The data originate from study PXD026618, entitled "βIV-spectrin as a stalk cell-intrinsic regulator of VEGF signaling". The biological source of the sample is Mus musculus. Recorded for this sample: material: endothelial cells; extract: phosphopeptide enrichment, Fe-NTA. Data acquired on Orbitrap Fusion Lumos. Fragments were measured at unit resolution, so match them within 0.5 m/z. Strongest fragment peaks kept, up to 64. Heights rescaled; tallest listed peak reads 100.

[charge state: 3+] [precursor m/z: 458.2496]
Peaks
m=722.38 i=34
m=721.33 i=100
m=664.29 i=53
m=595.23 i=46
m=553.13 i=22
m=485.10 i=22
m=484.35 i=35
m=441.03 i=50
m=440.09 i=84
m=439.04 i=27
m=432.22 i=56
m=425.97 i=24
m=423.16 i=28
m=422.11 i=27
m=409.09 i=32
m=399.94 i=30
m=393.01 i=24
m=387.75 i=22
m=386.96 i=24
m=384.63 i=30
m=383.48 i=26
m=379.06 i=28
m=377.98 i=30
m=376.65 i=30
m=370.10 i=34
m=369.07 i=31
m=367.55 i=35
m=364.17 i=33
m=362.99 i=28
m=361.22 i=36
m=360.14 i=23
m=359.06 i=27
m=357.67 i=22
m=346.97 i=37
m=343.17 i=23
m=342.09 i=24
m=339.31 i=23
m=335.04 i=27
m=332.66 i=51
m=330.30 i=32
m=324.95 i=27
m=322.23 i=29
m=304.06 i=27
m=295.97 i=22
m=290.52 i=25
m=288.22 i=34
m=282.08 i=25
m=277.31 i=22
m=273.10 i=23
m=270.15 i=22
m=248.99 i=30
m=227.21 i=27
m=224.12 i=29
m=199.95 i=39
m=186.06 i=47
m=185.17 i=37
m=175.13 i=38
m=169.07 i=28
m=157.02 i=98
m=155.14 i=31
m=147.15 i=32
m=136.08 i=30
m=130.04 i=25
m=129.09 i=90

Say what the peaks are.
175.13 = y1 +R | 288.22 = y2 +L | 484.35 = y4 +PV | 595.23 = y11^2 | 185.17 = b2 +AI

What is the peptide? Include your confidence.
  AIPSGKPAS[+79.9663]PVLR: 0.95
  AIPS[+79.9663]GKPASPVLR: 0.05
These differ only in where the modification sits.

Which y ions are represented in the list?
y1, y2, y4 and y11.

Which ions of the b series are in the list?
b2.